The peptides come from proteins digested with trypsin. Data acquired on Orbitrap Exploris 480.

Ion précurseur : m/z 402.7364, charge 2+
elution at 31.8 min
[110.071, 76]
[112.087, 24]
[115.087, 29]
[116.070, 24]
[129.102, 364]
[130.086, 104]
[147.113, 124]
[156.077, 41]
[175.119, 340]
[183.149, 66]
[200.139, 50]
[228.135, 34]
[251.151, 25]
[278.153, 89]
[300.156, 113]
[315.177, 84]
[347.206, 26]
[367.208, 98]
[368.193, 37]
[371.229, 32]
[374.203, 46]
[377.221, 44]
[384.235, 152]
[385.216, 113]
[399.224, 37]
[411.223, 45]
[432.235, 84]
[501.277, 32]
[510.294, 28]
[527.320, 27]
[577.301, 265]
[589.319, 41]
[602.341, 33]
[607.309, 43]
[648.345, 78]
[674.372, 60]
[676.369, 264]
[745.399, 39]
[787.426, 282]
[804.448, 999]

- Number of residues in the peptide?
  Number of residues: 7.

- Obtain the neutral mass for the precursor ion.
  Neutral mass: 803.458 Da; formula: (m/z − 1.00728) × 2.

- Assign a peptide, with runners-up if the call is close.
  KVAEVMK (99%)

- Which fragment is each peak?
  y1 (147.113) | y2 (278.153) | y3 (377.221) | y5 (577.301) | y6 (676.369) | b5 (527.320) | y1-18 (129.102) | y1-17 (130.086) | b4-17 (411.223) | b5-17 (510.294) | internal VAE (300.156) | internal VAEV (399.224)

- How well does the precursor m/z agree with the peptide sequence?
  Since the calculated m/z is 402.7360, the error works out to +0.9 ppm.

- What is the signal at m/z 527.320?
  The ion b5 accounts for m/z 527.320: the first 5 residues (KVAEV), charge 1+.